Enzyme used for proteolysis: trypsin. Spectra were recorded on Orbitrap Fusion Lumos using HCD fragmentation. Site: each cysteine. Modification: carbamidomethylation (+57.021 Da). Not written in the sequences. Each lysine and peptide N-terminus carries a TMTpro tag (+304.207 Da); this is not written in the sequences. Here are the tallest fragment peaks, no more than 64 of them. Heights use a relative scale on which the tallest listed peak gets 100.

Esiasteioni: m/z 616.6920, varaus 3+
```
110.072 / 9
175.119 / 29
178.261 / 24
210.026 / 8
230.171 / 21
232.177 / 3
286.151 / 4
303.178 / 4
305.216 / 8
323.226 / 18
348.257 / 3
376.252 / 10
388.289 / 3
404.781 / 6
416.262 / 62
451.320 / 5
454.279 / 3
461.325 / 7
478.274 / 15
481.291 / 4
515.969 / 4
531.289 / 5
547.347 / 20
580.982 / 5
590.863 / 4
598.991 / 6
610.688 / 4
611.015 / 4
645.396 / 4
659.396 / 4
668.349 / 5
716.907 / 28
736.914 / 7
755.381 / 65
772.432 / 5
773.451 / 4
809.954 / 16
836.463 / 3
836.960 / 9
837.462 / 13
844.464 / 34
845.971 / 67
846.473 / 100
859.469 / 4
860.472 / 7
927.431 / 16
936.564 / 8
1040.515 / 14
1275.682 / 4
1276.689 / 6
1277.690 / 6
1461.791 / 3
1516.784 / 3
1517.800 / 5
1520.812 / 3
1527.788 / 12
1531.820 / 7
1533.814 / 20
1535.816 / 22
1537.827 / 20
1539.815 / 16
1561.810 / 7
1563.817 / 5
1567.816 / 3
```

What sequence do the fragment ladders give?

Precursor: m/z 616.6920; charge: 3+; neutral mass: 1847.054 Da.

The y series is read from the C-terminus and starts from water plus a proton (19.018):
y1 175.119: +156.101 = R
y2 303.178: +128.059 = Q
y3 416.262: +113.084 = L/I
y4 531.289: +115.027 = D
y5 668.349: +137.060 = H
y6 755.381: +87.032 = S
y8 927.431: +172.050 = a gap consistent with D + G
y9 1040.515: +113.084 = L/I
Gap from the last y ion to MH+: 807.55 = a gap consistent with A + K(+304.21), after taking off the terminal +304.21

Result: <807.55>L<172.050>SHDLQR, incomplete where a mass is shown. Leu and Ile weigh the same, so both are written L.

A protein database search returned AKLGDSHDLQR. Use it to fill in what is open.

807.55: [+304.2071]-AK[+304.2071], 807.546 by calculation
172.050: GD, 172.048 by calculation
Peptide mass: 1847.051 Da (calculated).

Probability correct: 99%
Fragment ions:
mz,ion
110.072,immonium H
175.119,y1+
286.151,y2-NH3+
303.178,y2+
305.216,intact tag
348.257,a1+
376.252,b1+
404.781,b2++
416.262,y3+
461.325,b3++
531.289,y4+
547.347,b5++
590.863,b6++
610.688,precursor-H2O+++
611.015,precursor-NH3+++
659.396,b7++
668.349,y5+
716.907,b8++
736.914,y10++
755.381,y6+
773.451,b9++
927.431,y8+
1040.515,y9+